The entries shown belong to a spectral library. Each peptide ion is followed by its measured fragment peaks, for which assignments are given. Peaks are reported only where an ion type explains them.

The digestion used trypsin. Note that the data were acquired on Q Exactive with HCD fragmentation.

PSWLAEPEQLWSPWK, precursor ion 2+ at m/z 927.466
129.102, 7 "y1-H2O"
147.112, 8 "y1"
157.096, 13 "a2"
159.091, 100 "imm(W)"
167.081, 9 "b2-H2O"
185.091, 27 "b2"
227.101, 6 "internal EP"
256.146, 7 "internal PW-CO"
272.175, 16 "internal WL-CO"
274.117, 11 "internal SW"
284.138, 14 "internal PW"
300.168, 9 "internal WL"
333.190, 12 "y2"
353.159, 48 "b3-H2O"
355.159, 16 "internal PEQ"
371.169, 44 "b3"
430.243, 25 "y3"
456.260, 13 "a4"
466.244, 9 "b4-H2O"
468.245, 6 "internal PEQL"
484.255, 11 "b4"
517.275, 22 "y4"
527.293, 6 "a5"
537.277, 7 "y8++"
555.292, 8 "b5"
684.333, 6 "b6"
703.352, 8 "y5"
1170.586, 24 "y9"
1299.634, 6 "y10"
1370.665, 8 "y11"
1371.676, 11 "y11 isotope"
Assignment confidence: 99%

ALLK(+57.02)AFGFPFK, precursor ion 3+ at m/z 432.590
120.081, 100 "imm(F)"
129.102, 37 "y1-H2O"
130.086, 30 "y1-NH3"
147.112, 41 "y1"
157.133, 79 "a2"
185.128, 14 "b2"
217.133, 30 "internal FP-CO"
245.128, 18 "internal FP"
294.180, 22 "y2"
391.232, 54 "y3"
499.775, 13 "y8++"
595.319, 7 "y5"
742.388, 7 "y6"
813.426, 20 "y7"
Assignment confidence: 90%

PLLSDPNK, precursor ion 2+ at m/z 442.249
101.108, 3 "imm(K)"
129.102, 25 "y1-H2O"
130.086, 9 "y1-NH3"
147.112, 18 "y1"
183.148, 100 "a2"
184.107, 6 "internal PN-CO"
211.143, 50 "b2"
212.102, 23 "internal PN"
213.085, 6 "internal DP"
227.174, 6 "internal LL"
244.128, 5 "y2-NH3"
261.154, 16 "y2"
324.229, 5 "b3"
340.197, 9 "y3-H2O"
341.181, 12 "y3-NH3"
358.207, 81 "y3"
526.284, 5 "b5"
560.266, 14 "y5"
673.346, 27 "y6"
786.428, 14 "y7"
Assignment confidence: 99%